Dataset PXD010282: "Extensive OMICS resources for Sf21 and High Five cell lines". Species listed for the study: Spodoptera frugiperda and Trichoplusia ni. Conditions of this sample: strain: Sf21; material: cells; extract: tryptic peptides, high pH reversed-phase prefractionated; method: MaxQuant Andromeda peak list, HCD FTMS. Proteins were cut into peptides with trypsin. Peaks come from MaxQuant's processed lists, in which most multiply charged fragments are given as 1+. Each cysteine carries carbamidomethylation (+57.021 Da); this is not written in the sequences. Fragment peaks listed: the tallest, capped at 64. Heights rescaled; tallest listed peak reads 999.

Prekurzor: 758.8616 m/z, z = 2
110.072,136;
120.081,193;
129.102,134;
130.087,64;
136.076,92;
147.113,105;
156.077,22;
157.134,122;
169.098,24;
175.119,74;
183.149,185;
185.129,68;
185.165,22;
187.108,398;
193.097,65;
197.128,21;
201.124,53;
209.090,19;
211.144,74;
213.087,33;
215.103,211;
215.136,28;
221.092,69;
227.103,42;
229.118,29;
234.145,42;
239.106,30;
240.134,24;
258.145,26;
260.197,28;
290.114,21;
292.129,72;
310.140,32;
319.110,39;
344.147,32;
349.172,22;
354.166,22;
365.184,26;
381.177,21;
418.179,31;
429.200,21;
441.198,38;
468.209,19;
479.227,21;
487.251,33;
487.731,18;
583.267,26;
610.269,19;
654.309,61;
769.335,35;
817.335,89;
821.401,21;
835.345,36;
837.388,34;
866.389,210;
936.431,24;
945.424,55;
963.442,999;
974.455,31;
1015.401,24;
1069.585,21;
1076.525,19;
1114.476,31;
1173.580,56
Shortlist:
1) DVEPLPPDASFSDK (0.99)
PTMs: none
Molecular formula: C67H101N15O25
Theoretical neutral mass: 1515.7093 Da
Error: -0.4 ppm
Share of listed intensity explained: 67%
Bond coverage: 10 of 13
Precursor neutral mass: 1515.709 Da
Order not shown by the fragments: D1-V2, S10-F11, S12-D13
Annotation:
mz,ion
963.442,y9
187.108,a2
215.103,b2
866.389,y8
120.081,imm(F)
183.149,int(PL-CO)
129.102,y1-H2O
147.113,y1
211.144,int(PL)
130.087,y1-NH3
654.309,y6
1173.580,y11
945.424,y9-H2O
201.124,int(VE-CO)
227.103,int(EP)
441.198,b4
769.335,y7
213.087,int(PD)
344.147,b3
310.140,int(PPD)
229.118,int(VE)
583.267,y5
349.172,y3
381.177,int(PPDA)
209.090,int(EP-H2O)
1076.525,y10
468.209,int(PPDAS)